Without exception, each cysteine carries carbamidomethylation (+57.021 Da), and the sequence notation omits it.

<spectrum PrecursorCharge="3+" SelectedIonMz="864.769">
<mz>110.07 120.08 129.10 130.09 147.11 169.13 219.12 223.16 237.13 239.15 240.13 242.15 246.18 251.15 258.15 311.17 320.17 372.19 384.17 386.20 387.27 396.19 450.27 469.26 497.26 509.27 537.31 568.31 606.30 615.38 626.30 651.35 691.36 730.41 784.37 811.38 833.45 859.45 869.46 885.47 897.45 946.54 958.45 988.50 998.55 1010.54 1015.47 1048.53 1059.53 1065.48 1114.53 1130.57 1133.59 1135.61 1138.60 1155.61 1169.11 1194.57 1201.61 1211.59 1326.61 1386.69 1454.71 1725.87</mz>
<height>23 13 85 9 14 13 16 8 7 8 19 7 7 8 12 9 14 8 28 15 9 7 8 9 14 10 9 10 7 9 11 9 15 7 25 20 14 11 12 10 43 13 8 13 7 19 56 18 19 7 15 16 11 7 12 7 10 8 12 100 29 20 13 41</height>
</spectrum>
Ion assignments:
* 147.11 = y1 +K
* 246.18 = y2 +V
* 450.27 = y4 +GF
* 537.31 = y5 +S
* 811.38 = y7 +NC
* 958.45 = y8 +F
* 1015.47 = y9 +G
* 1114.53 = y10 +V
* 1211.59 = y11 +P
* 606.30 = y11^2
* 1326.61 = y12 +D
* 1454.71 = y13 +K
* 1048.53 = y19^2
* 384.17 = b3 +M[Oxidation]VH
* 497.26 = b4 +I
* 626.30 = b5 +E
* 784.37 = b7 +TG
* 897.45 = b8 +L
* 1010.54 = b9 +L
* 1138.60 = b10 +Q
* 691.36 = b12^2 +KD
* 129.10 = y1-H2O
* 130.09 = y1-NH3
* 1194.57 = y11-NH3
* 320.17 = b3-CH4SO
* 833.45 = b8-CH4SO
* 946.54 = b9-CH4SO
* 219.12 = a2
* 469.26 = a4
* 869.46 = a8
* 223.16 = int(HI-CO)
* 237.13 = int(VH)
* 242.15 = int(LQ)
* 251.15 = int(HI)
* 372.19 = int(QKD)
* 110.07 = imm. H
* 120.08 = imm. F
Candidates, best first: {"M[Oxidation]VHIETGLLQKDPVGFNCSGFVK": "99%"}
Molecular formula: C115H182N30O34S2 | Calculated monoisotopic mass: 2591.2876 Da | Share of listed intensity explained: 69% | Bond coverage: 17 of 22 | Residues whose order the peaks leave open: M1-H3, T6-G7, N17-C18, G20-F21

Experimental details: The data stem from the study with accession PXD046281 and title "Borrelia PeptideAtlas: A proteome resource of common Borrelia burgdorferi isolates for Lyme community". organism=Borreliella burgdorferi. Sample conditions: run type: fraction series; strain: B31-5A4; extract: total proteome, high pH reversed-phase fractionation; fraction: fraction 11.